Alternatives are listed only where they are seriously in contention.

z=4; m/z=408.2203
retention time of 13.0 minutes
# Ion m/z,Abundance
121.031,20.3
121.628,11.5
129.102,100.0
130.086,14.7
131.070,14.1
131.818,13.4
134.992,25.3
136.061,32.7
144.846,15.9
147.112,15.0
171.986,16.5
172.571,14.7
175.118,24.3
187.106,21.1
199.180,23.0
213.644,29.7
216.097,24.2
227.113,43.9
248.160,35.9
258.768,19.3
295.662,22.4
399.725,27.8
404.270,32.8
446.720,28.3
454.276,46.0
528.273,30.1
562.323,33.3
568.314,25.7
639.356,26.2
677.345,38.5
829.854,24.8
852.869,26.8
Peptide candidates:
  SRPLNAVSQDGKETK 0.99
Error: +2.4 ppm; Cleavages seen: 8 of 14; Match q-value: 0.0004
Peak identities: 129.102: y1-H2O | 130.086: y1-NH3 | 147.112: y1 | 227.113: b2-NH3 | 248.160: y2 | 446.720: y8²⁺ | 454.276: b4 | 562.323: y5 | 568.314: b5 | 639.356: b6 | 677.345: y6

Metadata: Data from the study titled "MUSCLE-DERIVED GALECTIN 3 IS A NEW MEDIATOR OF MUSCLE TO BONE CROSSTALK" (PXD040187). Material from Mus musculus was analysed. Digested with trypsin. Note that the instrument was Q Exactive.